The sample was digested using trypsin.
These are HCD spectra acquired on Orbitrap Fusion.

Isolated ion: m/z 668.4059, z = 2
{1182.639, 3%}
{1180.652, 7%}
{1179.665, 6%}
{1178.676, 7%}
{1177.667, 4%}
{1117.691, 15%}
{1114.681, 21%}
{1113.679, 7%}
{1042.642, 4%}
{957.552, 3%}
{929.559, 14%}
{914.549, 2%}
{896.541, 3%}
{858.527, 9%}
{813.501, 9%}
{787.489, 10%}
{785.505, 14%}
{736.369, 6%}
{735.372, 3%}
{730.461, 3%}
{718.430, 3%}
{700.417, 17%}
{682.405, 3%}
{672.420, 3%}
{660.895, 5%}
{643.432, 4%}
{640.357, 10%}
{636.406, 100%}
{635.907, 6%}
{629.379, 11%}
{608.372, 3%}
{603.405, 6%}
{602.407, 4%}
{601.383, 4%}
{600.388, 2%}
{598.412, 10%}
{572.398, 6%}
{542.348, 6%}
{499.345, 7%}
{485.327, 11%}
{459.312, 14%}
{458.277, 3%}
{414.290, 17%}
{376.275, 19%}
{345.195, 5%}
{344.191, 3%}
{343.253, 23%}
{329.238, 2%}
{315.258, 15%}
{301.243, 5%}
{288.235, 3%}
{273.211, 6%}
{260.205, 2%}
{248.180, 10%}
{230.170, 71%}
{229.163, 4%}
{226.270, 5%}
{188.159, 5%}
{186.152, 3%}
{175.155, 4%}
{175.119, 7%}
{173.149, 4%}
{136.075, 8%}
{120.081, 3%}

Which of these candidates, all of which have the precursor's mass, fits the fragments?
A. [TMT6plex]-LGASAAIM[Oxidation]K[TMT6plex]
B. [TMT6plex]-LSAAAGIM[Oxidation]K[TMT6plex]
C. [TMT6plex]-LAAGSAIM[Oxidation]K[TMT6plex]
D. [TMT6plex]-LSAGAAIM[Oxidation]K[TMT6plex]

Choice C ([TMT6plex]-LAAGSAIM[Oxidation]K[TMT6plex]). How many b and y ions match? 6 for A, 5 for B, 8 for C and 6 for D.

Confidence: 99%
Annotation:
376.28: y1
343.25: b1
414.29: b2
485.33: b3
542.35: b4
629.38: b5
700.42: b6
813.50: b7
459.31: y2-CH4SO
572.40: y3-CH4SO
643.43: y4-CH4SO
730.46: y5-CH4SO
787.49: y6-CH4SO
858.53: y7-CH4SO
929.56: y8-CH4SO
682.41: b6-H2O
896.54: b8-CH4SO
315.26: a1
601.38: a5
672.42: a6
785.51: a7
636.41: prec-CH4SO++
230.17: cleaved tag